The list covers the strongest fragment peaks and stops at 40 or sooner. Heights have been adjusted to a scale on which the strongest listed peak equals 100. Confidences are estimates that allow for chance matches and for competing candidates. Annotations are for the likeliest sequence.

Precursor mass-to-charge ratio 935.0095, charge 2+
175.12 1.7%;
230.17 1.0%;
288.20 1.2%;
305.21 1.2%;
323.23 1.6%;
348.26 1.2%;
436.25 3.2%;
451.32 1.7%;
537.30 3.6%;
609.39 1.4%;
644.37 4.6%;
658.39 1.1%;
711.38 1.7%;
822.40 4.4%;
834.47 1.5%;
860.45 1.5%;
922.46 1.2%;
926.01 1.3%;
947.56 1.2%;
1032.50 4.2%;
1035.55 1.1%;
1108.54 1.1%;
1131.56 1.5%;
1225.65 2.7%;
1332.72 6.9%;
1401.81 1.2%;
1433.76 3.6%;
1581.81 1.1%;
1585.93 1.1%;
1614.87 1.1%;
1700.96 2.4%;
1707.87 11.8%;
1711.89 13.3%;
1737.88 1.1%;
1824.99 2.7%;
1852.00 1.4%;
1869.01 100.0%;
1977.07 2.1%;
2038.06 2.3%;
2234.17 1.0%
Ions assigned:
175.12 → y1
288.20 → y2
644.37 → y5
922.46 → y7
1035.55 → y8
1332.72 → y11
1433.76 → y12
436.25 → b1
537.30 → b2
834.47 → b5
947.56 → b6
1225.65 → b8
1581.81 → b11
926.01 → p-H2O²⁺
1869.01 → p
305.21 → intact tag
Peptide call: (+304.21)-MTPTVLYDVQELR, secure
Mods: a TMTpro tag on the N-terminus
Molecular formula: C77[13C]7H138N18[15N]2O25S
Theoretical neutral mass: 1868.0038 Da
Precursor error: +0.3 ppm
Intensity explained: 68%
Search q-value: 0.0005
Species: Rattus norvegicus
Cleavage: one end was not made by the enzyme
Residues whose order the peaks leave open: P3-V5, Y7-D8, V9-E11

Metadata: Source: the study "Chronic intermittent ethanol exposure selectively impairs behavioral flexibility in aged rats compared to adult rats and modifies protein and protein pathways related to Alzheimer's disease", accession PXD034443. The sample originates from Rattus norvegicus. The proteins were cleaved with trypsin. MS/MS acquired on Q Exactive HF.